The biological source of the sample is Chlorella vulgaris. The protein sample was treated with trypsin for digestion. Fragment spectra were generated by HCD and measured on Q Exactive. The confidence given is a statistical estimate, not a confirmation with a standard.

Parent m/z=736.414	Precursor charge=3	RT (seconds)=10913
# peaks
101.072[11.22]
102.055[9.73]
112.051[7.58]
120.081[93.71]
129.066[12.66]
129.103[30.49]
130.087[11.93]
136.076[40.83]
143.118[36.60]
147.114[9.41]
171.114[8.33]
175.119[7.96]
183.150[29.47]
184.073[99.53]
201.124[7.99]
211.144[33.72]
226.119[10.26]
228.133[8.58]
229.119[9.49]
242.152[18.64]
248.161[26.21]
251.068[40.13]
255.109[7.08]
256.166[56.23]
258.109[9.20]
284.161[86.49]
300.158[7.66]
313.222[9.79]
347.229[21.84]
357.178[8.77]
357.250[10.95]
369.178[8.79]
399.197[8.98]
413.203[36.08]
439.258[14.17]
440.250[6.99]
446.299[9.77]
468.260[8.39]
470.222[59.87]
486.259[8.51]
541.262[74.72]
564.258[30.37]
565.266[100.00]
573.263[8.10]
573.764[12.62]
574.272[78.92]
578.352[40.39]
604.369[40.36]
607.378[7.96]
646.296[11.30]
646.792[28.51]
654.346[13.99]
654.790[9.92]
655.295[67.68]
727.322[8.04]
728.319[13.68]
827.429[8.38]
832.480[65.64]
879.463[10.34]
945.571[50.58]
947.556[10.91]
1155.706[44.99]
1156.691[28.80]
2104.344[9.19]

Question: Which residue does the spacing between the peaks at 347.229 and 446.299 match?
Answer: Subtraction gives 99.070, which matches the residue mass of valine (V) (99.068).

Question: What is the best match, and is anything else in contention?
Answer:
#1 [Acetyl]-AGLEGALVGAGNPLLDISAVVTK	99%

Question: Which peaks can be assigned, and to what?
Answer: 147.114 y1; 248.161 y2; 347.229 y3; 446.299 y4; 604.369 y6; 832.480 y8; 945.571 y9; 1155.706 y11; 578.352 y11++; 284.161 b3; 413.203 b4; 470.222 b5; 541.262 b6; 654.346 b7; 129.103 y1-H2O; 130.087 y1-NH3; 256.166 a3; 228.133 int(VGA); 242.152 int(GAL); 258.109 int(EGA); 300.158 int(GLE); 357.178 int(GLEG); 439.258 int(PLLD); 102.055 E immonium

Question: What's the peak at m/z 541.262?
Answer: For m/z 541.262, the assignment is b6: the first 6 residues (AGLEGA), charge 1+.